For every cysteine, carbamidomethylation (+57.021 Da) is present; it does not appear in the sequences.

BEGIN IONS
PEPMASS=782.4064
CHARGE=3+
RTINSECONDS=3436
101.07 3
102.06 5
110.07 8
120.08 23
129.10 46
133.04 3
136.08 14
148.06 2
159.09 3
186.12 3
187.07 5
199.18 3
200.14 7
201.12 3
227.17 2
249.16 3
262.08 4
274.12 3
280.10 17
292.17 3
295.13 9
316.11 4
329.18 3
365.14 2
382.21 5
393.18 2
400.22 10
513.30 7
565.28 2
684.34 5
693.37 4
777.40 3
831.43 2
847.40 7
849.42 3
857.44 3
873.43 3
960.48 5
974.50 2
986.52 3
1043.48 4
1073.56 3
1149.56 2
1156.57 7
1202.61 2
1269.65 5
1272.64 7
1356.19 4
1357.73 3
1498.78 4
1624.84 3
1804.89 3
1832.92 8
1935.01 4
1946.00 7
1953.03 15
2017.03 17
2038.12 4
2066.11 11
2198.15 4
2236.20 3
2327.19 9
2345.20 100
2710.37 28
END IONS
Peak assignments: 102.06 [a1], 133.04 [imm. C(cam)], 136.08 [imm. Y], 262.08 [y2-H2O], 280.10 [y2], 329.18 [b3], 382.21 [b4-H2O], 393.18 [y3], 400.22 [b4], 513.30 [b5], 565.28 [internal-KYIC], 684.34 [y5], 693.37 [b13++], 831.43 [b15++], 847.40 [y6], 857.44 [b8], 873.43 [y14++], 960.48 [y7], 1073.56 [y8], 1202.61 [y9], 1272.64 [b12], 1832.92 [y15], 1935.01 [b17-H2O], 1946.00 [y16], 1953.03 [b17], 2017.03 [y17], 2038.12 [a18], 2066.11 [b18], 2198.15 [y19-H2O], 2345.20 [precursor]
Suggested sequence: [+42.0106]-SAKAISEQTGKELLYKYICT
Match confidence: 99%
Next best: nothing close
PTMs: acetylation on the N-terminus; Chemical formula: C104H169N25O34S; Theoretical neutral mass: 2344.1984 Da; Precursor error: -0.5 ppm; Intensity explained: 57%; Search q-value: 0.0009; Protein's organism: Mus musculus; Measured neutral mass: 2344.197 Da

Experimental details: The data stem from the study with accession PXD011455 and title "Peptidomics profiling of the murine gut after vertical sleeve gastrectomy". Material from Mus musculus was analysed. Conditions of this sample: extract: 80% acetonitrile supernatant, HLB solid phase extraction, reduced and alkylated peptides. The experiment did not involve protease digestion of the sample. Instrument of acquisition: Q Exactive.